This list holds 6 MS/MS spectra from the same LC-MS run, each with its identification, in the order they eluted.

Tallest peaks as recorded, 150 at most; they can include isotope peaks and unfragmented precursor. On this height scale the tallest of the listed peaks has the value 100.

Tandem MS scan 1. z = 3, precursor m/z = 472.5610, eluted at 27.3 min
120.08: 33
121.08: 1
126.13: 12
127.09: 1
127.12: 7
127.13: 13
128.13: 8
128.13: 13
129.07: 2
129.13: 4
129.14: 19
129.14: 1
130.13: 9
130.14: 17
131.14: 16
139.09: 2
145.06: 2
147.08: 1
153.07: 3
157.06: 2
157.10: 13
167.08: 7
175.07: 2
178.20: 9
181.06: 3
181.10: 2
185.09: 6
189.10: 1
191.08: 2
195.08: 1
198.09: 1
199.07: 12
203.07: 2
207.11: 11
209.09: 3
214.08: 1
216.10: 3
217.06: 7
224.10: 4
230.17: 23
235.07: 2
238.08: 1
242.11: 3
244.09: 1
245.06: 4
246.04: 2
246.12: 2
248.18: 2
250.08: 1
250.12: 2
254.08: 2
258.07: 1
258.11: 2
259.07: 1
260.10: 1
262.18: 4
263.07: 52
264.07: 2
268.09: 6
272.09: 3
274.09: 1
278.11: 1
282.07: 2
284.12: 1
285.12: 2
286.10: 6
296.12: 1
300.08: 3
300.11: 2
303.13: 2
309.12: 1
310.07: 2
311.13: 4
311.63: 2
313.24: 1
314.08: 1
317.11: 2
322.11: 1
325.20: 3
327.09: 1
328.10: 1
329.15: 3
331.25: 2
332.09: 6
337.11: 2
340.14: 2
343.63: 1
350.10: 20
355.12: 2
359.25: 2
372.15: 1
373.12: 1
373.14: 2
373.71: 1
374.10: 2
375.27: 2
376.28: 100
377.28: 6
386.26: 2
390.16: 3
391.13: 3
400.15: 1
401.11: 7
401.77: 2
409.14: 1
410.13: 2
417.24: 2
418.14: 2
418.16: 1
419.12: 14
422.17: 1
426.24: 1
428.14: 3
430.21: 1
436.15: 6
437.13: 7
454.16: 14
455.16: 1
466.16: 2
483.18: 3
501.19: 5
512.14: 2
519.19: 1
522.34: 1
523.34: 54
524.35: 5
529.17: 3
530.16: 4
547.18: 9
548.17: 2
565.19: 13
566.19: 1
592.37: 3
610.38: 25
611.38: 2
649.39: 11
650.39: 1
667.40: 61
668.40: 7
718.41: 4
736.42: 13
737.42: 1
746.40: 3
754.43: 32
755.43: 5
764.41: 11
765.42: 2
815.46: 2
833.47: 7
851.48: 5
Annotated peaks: 376.28 [y1], 523.34 [y2], 262.18 [y2²⁺], 610.38 [y3], 667.40 [y4], 754.43 [y5], 851.48 [y6], 426.24 [y6²⁺], 263.07 [b2], 350.10 [b3], 437.13 [b4], 565.19 [b5], 359.25 [y1-NH3], 592.37 [y3-H2O], 649.39 [y4-H2O], 325.20 [y4-H2O²⁺], 736.42 [y5-H2O], 833.47 [y6-H2O], 417.24 [y6-H2O²⁺], 199.07 [b2-CH4SO], 245.06 [b2-H2O], 286.10 [b3-CH4SO], 332.09 [b3-H2O], 373.14 [b4-CH4SO], 419.12 [b4-H2O], 501.19 [b5-CH4SO], 547.18 [b5-H2O], 548.17 [b5-NH3], 235.07 [a2], 322.11 [a3], 409.14 [a4], 145.06 [internal SG], 147.08 [internal SS-CO], 157.06 [internal SS-H2O], 157.10 [internal PS-CO], 167.08 [internal PS-H2O], 175.07 [internal SS], 185.09 [internal PS], 198.09 [internal SQ-H2O], 203.07 [internal DS], 216.10 [internal SQ], 224.10 [internal PSG-H2O], 242.11 [internal PSG], 285.12 [internal SSQ-H2O], 303.13 [internal SSQ], 329.15 [internal PSGS], 418.16 [internal DSSQ], 120.08 [Imm-F], 230.17 [whole tag], 126.13 [reporter], 127.12 [reporter], 127.13 [reporter], 128.13 [reporter], 128.13 [reporter], 129.13 [reporter], 129.14 [reporter], 129.14 [reporter], 130.13 [reporter], 130.14 [reporter], 131.14 [reporter], 121.08 [Imm-F M+1], 264.07 [b2 M+1], 377.28 [y1 M+1], 524.35 [y2 M+1], 566.19 [b5 M+1], 611.38 [y3 M+1], 650.39 [y4-H2O M+1], 668.40 [y4 M+1], 737.42 [y5-H2O M+1], 755.43 [y5 M+1]
Best hit: M[Oxidation]DSSQPSGSFK[TMT6plex]
Conf.: very high
Not ruled out: n/a
PTMs: oxidation on M1 and a TMT 6/10/11-plex tag on K11
Molecular formula: C56[13C]4H95N14[15N]O22S
Calculated mass: 1414.6601 Da
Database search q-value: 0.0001
Protein match: L-serine dehydratase/L-threonine deaminase (Sds, Q8VBT2)
Protein positions: 31-41
Organism: Mus musculus
Precursor neutral mass: 1414.661 Da

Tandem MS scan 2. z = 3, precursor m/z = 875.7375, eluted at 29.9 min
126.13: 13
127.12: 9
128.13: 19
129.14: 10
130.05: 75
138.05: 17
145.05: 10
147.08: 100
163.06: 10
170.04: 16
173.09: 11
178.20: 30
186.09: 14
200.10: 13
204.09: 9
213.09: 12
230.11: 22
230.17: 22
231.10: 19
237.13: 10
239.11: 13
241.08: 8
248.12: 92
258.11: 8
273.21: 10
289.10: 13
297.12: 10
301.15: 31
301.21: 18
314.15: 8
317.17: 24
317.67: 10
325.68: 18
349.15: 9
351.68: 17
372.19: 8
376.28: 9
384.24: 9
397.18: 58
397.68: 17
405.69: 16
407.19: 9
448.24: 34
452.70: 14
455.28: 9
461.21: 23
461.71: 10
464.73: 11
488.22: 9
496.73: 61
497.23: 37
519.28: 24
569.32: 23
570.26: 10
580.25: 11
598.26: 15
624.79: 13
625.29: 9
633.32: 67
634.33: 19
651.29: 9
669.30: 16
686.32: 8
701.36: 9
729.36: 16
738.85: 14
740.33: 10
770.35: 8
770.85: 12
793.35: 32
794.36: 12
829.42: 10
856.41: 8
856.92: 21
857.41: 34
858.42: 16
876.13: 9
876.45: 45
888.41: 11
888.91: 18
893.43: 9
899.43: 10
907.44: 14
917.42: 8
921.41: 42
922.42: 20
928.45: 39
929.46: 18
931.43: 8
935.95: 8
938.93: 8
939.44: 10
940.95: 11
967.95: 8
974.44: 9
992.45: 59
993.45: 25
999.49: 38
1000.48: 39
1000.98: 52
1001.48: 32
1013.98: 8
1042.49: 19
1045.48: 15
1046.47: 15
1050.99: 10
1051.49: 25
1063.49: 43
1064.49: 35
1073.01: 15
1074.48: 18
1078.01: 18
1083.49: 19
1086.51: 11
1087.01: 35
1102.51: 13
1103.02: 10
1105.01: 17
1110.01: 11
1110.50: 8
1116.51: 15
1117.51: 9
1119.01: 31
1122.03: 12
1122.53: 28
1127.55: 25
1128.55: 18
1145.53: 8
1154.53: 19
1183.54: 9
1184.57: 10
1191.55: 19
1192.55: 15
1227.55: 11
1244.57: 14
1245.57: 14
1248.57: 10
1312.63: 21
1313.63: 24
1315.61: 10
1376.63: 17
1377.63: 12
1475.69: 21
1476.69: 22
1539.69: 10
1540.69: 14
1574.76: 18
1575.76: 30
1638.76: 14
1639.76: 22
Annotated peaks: 147.08 [y1], 248.12 [y2], 301.21 [b1], 448.24 [b2], 519.28 [b3], 633.32 [b4], 793.35 [b5], 921.41 [b6], 992.45 [b7], 1063.49 [b8], 1191.55 [b9], 1248.57 [b10], 1376.63 [b11], 1539.69 [b12], 1638.76 [b13], 888.41 [b14²⁺], 938.93 [b15²⁺], 230.11 [y2-H2O], 231.10 [y2-NH3], 301.15 [y3-H2O], 372.19 [y4-H2O], 384.24 [b2-CH4SO], 455.28 [b3-CH4SO], 569.32 [b4-CH4SO], 729.36 [b5-CH4SO], 857.41 [b6-CH4SO], 928.45 [b7-CH4SO], 974.44 [b7-H2O], 999.49 [b8-CH4SO], 1045.48 [b8-H2O], 1127.55 [b9-CH4SO], 1184.57 [b10-CH4SO], 1312.63 [b11-CH4SO], 1475.69 [b12-CH4SO], 1574.76 [b13-CH4SO], 1074.48 [b19-NH3²⁺], 273.21 [a1], 200.10 [internal GAA], 314.15 [internal QGQ], 349.15 [internal GQY], 230.17 [whole tag], 126.13 [reporter], 127.12 [reporter], 128.13 [reporter], 129.14 [reporter], 634.33 [b4 M+1], 794.36 [b5 M+1], 858.42 [b6-CH4SO M+1], 888.91 [b14²⁺ M+1], 922.42 [b6 M+1], 929.46 [b7-CH4SO M+1], 939.44 [b15²⁺ M+1], 993.45 [b7 M+1], 1064.49 [b8 M+1], 1128.55 [b9-CH4SO M+1], 1192.55 [b9 M+1], 1313.63 [b11-CH4SO M+1], 1377.63 [b11 M+1], 1476.69 [b12-CH4SO M+1], 1540.69 [b12 M+1], 1575.76 [b13-CH4SO M+1], 1639.76 [b13 M+1]
Best hit: [TMT6plex]-AM[Oxidation]ANC[Carbamidomethyl]QAAQGQYVHTGSSGAAATQ
Conf.: very high
Not ruled out: n/a
PTMs: a TMT 6/10/11-plex tag on the N-terminus, oxidation on M2 and carbamidomethylation on C5
Molecular formula: C103[13C]4H170N33[15N]O39S2
Calculated mass: 2624.1910 Da
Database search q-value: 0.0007
Protein match: Fructose-bisphosphate aldolase B (Aldob, Q91Y97)
Protein positions: 332-355
Organism: Mus musculus
Precursor neutral mass: 2624.191 Da

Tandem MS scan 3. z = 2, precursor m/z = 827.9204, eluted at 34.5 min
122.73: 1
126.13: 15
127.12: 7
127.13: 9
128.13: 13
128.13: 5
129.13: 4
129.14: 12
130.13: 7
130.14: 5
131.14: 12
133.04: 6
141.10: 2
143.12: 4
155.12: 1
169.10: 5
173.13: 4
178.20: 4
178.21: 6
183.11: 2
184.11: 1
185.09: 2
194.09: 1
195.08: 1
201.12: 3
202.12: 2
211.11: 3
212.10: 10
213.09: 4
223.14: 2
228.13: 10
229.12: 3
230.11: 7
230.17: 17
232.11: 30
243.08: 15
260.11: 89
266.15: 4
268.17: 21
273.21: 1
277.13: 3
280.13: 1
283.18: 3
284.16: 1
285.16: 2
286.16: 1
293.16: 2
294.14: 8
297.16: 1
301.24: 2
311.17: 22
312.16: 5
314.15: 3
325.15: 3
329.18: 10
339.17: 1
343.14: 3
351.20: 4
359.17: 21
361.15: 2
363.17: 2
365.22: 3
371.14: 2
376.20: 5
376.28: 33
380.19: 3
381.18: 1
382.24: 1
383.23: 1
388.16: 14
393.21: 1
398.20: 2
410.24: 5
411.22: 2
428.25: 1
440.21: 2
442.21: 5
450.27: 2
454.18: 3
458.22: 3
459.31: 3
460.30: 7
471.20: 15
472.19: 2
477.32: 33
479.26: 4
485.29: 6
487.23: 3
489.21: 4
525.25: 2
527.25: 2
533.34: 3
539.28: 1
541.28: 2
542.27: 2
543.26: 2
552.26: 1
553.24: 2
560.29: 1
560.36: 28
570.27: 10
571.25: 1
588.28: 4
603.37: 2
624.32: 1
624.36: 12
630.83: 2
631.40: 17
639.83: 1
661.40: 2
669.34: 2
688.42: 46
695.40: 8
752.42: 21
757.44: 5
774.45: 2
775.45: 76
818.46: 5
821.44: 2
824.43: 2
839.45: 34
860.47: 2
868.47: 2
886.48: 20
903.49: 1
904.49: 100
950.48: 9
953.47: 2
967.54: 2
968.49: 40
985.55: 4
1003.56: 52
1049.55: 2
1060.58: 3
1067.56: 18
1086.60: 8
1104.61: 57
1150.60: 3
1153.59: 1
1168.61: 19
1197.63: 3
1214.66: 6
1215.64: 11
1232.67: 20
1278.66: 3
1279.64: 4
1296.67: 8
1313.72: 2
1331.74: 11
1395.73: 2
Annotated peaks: 376.28 [y1], 477.32 [y2], 624.36 [y3], 695.40 [y4], 752.42 [y5], 839.45 [y6], 968.49 [y7], 1067.56 [y8], 1168.61 [y9], 1296.67 [y10], 1395.73 [y11], 260.11 [b2], 359.17 [b3], 487.23 [b4], 588.28 [b5], 459.31 [y2-H2O], 460.30 [y2-NH3], 560.36 [y3-CH4SO], 631.40 [y4-CH4SO], 688.42 [y5-CH4SO], 775.45 [y6-CH4SO], 821.44 [y6-H2O], 411.22 [y6-H2O²⁺], 904.49 [y7-CH4SO], 950.48 [y7-H2O], 1003.56 [y8-CH4SO], 1049.55 [y8-H2O], 1104.61 [y9-CH4SO], 1150.60 [y9-H2O], 1232.67 [y10-CH4SO], 1278.66 [y10-H2O], 1279.64 [y10-NH3], 639.83 [y10-H2O²⁺], 1331.74 [y11-CH4SO], 570.27 [b5-H2O], 571.25 [b5-NH3], 669.34 [b6-H2O], 232.11 [a2], 560.29 [a5], 311.17 [internal VQT-H2O], 329.18 [internal VQT], 388.16 [internal C[Carbamidomethyl]VQ], 428.25 [internal VQTV], 458.22 [internal QTVE], 489.21 [internal C[Carbamidomethyl]VQT], 133.04 [Imm-C(cam)], 230.17 [whole tag], 126.13 [reporter], 127.12 [reporter], 127.13 [reporter], 128.13 [reporter], 128.13 [reporter], 129.13 [reporter], 129.14 [reporter], 130.13 [reporter], 130.14 [reporter], 131.14 [reporter]
Best hit: VC[Carbamidomethyl]VQTVESGAM[Oxidation]TK[TMT6plex]
Conf.: very high
Not ruled out: n/a
PTMs: carbamidomethylation on C2, oxidation on M11 and a TMT 6/10/11-plex tag on K13
Molecular formula: C65[13C]4H120N17[15N]O24S2
Calculated mass: 1653.8269 Da
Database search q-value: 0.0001
Protein match: Isocitrate dehydrogenase [NADP], mitochondrial (Idh2, P54071)
Protein positions: 401-413
Organism: Mus musculus
Precursor neutral mass: 1653.826 Da

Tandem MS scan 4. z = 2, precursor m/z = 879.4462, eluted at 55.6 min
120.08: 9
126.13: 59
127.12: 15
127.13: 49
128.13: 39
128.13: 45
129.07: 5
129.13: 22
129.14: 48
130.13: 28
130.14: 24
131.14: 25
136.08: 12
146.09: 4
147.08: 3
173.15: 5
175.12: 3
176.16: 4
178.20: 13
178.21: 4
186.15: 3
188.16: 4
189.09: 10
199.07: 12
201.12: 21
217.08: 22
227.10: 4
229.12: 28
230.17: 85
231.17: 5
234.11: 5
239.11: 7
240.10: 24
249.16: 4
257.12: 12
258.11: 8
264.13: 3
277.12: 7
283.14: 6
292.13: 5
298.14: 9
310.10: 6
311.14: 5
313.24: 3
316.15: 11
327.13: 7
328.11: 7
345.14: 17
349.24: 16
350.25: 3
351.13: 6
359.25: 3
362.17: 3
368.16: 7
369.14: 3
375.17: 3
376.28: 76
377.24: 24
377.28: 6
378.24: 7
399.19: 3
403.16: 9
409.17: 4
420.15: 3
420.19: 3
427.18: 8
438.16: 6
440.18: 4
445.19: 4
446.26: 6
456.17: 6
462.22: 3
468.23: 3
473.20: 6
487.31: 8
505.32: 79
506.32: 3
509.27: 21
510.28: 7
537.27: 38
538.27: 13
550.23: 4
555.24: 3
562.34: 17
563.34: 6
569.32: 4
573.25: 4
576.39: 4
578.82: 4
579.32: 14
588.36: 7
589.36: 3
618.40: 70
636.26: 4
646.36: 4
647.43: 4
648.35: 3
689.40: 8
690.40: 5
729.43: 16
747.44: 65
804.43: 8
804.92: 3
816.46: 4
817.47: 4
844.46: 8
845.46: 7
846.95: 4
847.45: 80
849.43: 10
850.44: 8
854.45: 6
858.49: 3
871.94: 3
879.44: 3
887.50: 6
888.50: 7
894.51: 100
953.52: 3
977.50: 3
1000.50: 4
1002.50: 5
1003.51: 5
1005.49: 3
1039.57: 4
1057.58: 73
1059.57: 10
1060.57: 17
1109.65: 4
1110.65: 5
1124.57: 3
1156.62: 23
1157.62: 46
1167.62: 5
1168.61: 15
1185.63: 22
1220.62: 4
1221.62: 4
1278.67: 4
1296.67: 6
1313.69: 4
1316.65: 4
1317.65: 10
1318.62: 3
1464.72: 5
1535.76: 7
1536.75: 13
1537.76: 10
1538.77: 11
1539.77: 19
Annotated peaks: 376.28 [y1], 505.32 [y2], 618.40 [y3], 747.44 [y4], 894.51 [y5], 1057.58 [y6], 1185.63 [y7], 1313.69 [y8], 229.12 [b2], 316.15 [b3], 445.19 [b4], 573.25 [b5], 359.25 [y1-NH3], 487.31 [y2-H2O], 729.43 [y4-H2O], 1039.57 [y6-H2O], 1167.62 [y7-H2O], 1168.61 [y7-NH3], 1296.67 [y8-NH3], 648.35 [y8-H2O²⁺], 298.14 [b3-H2O], 427.18 [b4-H2O], 555.24 [b5-H2O], 201.12 [a2], 879.44 [parent²⁺], 189.09 [internal ES-CO], 199.07 [internal ES-H2O], 217.08 [internal ES], 240.10 [internal EQ-H2O], 257.12 [internal QQ], 258.11 [internal EQ], 264.13 [internal QY-CO], 277.12 [internal FE], 283.14 [internal YF-CO], 292.13 [internal QY], 311.14 [internal YF], 327.13 [internal SEQ-H2O], 345.14 [internal SEQ], 420.19 [internal QQY], 440.18 [internal YFE], 473.20 [internal SEQQ], 120.08 [Imm-F], 136.08 [Imm-Y], 230.17 [whole tag], 126.13 [reporter], 127.12 [reporter], 127.13 [reporter], 128.13 [reporter], 128.13 [reporter], 129.13 [reporter], 129.14 [reporter], 130.13 [reporter], 130.14 [reporter], 131.14 [reporter], 231.17 [whole tag M+1], 377.28 [y1 M+1], 506.32 [y2 M+1]
Best hit: VESEQQYFEIEK[TMT6plex]
Conf.: very high
Not ruled out: n/a
PTMs: a TMT 6/10/11-plex tag on K12
Molecular formula: C76[13C]4H121N16[15N]O27
Calculated mass: 1756.8722 Da
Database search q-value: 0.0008
Protein match: Nucleoprotein TPR (Tpr, F6ZDS4)
Protein positions: 122-133
Organism: Mus musculus
Precursor neutral mass: 1756.878 Da

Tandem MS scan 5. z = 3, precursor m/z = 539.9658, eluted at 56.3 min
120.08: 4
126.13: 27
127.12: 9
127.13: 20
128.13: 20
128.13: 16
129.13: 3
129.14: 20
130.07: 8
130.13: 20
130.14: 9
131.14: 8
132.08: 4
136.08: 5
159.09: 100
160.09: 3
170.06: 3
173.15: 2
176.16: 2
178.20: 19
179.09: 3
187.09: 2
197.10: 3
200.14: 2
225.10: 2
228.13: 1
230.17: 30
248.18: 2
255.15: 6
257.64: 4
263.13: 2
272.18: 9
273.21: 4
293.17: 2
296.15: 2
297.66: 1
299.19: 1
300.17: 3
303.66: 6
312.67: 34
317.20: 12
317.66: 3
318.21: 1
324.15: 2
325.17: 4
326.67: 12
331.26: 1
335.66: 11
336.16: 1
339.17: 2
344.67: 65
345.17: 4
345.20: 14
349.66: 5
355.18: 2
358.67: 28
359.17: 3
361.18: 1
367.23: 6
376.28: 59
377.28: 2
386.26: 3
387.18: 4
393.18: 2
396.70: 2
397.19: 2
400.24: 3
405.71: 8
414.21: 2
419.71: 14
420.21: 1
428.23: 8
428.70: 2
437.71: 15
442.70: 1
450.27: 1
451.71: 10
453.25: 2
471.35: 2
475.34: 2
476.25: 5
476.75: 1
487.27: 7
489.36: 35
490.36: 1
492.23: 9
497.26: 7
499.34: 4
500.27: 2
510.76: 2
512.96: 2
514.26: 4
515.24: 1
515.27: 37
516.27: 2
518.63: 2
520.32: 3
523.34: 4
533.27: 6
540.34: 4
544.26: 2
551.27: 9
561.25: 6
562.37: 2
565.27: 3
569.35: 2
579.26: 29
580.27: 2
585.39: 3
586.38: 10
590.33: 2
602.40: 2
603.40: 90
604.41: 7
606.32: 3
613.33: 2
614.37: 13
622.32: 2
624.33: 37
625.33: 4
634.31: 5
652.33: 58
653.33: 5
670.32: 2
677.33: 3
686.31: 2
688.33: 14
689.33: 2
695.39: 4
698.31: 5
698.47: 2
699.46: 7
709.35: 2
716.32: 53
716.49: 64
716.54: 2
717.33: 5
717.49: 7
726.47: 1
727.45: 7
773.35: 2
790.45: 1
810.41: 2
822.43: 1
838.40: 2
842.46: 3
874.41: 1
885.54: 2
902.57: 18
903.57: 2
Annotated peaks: 376.28 [y1], 489.36 [y2], 603.40 [y3], 716.49 [y4], 902.57 [y5], 520.32 [y6²⁺], 345.20 [b1], 492.23 [b2], 579.26 [b3], 716.32 [b4], 358.67 [b4²⁺], 451.71 [b5²⁺], 565.27 [b7²⁺], 471.35 [y2-H2O], 585.39 [y3-H2O], 586.38 [y3-NH3], 698.47 [y4-H2O], 699.46 [y4-NH3], 885.54 [y5-NH3], 428.23 [b2-CH4SO], 515.27 [b3-CH4SO], 561.25 [b3-H2O], 652.33 [b4-CH4SO], 698.31 [b4-H2O], 349.66 [b4-H2O²⁺], 838.40 [b5-CH4SO], 442.70 [b5-H2O²⁺], 317.20 [a1], 551.27 [a3], 688.33 [a4], 518.63 [parent-CH4SO³⁺], 197.10 [internal SH-CO], 225.10 [internal SH], 228.13 [internal LN], 272.18 [internal WL-CO], 296.15 [internal HW-CO], 300.17 [internal WL], 324.15 [internal HW], 414.21 [internal WLN], 159.09 [Imm-W], 230.17 [whole tag], 126.13 [reporter], 127.12 [reporter], 127.13 [reporter], 128.13 [reporter], 128.13 [reporter], 129.13 [reporter], 129.14 [reporter], 130.13 [reporter], 130.14 [reporter], 131.14 [reporter], 160.09 [Imm-W M+1], 359.17 [b4²⁺ M+1], 377.28 [y1 M+1], 490.36 [y2 M+1], 516.27 [b3-CH4SO M+1], 580.27 [b3 M+1], 604.41 [y3 M+1], 653.33 [b4-CH4SO M+1], 689.33 [a4 M+1], 717.33 [b4 M+1], 717.49 [y4 M+1], 903.57 [y5 M+1]
Best hit: [TMT6plex]-DM[Oxidation]SHWLNLK[TMT6plex]
Conf.: very high
Not ruled out: n/a
PTMs: a TMT 6/10/11-plex tag on the N-terminus, oxidation on M2 and a TMT 6/10/11-plex tag on K9
Molecular formula: C67[13C]8H118N16[15N]2O19S
Calculated mass: 1616.8750 Da
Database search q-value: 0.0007
Protein match: UDP-glucuronosyltransferase 2A3 (Ugt2a3, Q8BWQ1)
Protein positions: 32-40
Organism: Mus musculus
Precursor neutral mass: 1616.876 Da

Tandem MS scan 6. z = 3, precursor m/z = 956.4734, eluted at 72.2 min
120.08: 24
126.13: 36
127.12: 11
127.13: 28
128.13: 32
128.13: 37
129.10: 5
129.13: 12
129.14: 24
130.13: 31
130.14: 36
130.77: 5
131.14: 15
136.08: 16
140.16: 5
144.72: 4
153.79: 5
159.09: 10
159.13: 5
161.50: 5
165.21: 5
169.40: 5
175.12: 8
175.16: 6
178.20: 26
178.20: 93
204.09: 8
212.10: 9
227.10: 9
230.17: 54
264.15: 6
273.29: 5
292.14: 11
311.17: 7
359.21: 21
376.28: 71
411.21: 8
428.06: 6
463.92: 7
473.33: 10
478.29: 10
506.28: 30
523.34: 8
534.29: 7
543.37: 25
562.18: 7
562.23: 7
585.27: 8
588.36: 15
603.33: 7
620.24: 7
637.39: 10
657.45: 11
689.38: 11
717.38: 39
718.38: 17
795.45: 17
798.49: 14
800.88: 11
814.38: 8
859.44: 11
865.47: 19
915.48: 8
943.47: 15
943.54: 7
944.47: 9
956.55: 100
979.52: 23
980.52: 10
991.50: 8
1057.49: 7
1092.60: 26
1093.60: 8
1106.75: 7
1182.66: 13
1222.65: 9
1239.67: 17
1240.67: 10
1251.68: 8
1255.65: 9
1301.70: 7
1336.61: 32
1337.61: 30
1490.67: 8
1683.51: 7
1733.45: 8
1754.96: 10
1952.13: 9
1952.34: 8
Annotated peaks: 376.28 [y1], 523.34 [y2], 637.39 [y3], 865.47 [y6], 979.52 [y7], 1092.60 [y8], 1239.67 [y9], 359.21 [b1], 506.28 [b2], 603.33 [b3], 717.38 [b4], 943.47 [b6], 1336.61 [b9], 1490.67 [b11], 814.38 [b12²⁺], 1222.65 [y9-NH3], 1057.49 [b7-NH3], 478.29 [a2], 915.48 [a6], 292.14 [internal PGH], 620.24 [internal PEMFD], 120.08 [Imm-F], 230.17 [whole tag], 126.13 [reporter], 127.12 [reporter], 127.13 [reporter], 128.13 [reporter], 128.13 [reporter], 129.13 [reporter], 129.14 [reporter], 130.13 [reporter], 130.14 [reporter], 131.14 [reporter], 718.38 [b4 M+1], 944.47 [b6 M+1], 980.52 [y7 M+1], 1093.60 [y8 M+1], 1240.67 [y9 M+1], 1337.61 [b9 M+1]
Best hit: [TMT6plex]-EFPNPEMFDPGHFLNGNGNFK[TMT6plex] with an M+1 precursor
Conf.: very high
Not ruled out: n/a
PTMs: a TMT 6/10/11-plex tag on the N-terminus and a TMT 6/10/11-plex tag on K21
Molecular formula: C126[13C]8H190N30[15N]2O36S
Calculated mass: 2865.3950 Da
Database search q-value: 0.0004
Protein match: Cytochrome P450 2C29 (Cyp2c29, Q64458)
Protein positions: 400-420
Organism: Mus musculus
Precursor neutral mass: 2866.398 Da (M+1 peak)

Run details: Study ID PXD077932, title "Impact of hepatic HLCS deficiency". The sample originates from Mus musculus. Sample conditions: run type: fraction series; material: liver; genotype: Hlcs floxed; time: 24 h fasted; tmt mix: eGFP-injected control and iCre-injected Hlcs liver knockout; fraction: 9. Digest: trypsin. Fragmentation: HCD; instrument: Orbitrap Fusion Lumos.